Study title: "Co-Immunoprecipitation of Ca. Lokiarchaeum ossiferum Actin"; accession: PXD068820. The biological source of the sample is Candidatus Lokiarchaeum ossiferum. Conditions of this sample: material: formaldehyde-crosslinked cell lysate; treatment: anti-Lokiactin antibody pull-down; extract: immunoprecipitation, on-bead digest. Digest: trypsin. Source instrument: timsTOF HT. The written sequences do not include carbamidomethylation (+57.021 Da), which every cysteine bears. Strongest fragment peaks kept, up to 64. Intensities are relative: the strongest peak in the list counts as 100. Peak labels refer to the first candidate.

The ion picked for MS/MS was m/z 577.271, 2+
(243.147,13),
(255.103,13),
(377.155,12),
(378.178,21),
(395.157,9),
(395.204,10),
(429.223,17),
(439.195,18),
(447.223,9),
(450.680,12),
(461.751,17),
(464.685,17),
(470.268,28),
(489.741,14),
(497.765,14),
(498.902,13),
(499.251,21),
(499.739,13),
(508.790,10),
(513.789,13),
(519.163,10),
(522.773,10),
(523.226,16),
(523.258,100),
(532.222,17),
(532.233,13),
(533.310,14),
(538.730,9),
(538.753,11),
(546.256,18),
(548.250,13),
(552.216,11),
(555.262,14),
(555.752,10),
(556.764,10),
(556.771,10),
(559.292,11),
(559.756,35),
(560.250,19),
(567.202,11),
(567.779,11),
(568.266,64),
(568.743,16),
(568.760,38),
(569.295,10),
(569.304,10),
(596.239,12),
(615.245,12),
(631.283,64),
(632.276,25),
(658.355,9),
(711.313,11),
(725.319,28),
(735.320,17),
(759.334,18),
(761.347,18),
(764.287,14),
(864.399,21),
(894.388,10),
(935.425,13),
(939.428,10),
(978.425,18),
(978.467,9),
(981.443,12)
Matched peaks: {"y4": 523.258, "prec-H2O^2": 568.266, "b6": 631.283, "prec-NH3^2": 568.760, "y6": 725.319, "y7-NH3": 864.399, "y3-NH3": 378.178, "y8-NH3": 978.425, "b7": 759.334, "b4": 429.223, "y3": 395.204}
Matches:
1. GTNRSDQYGR	very low, 35%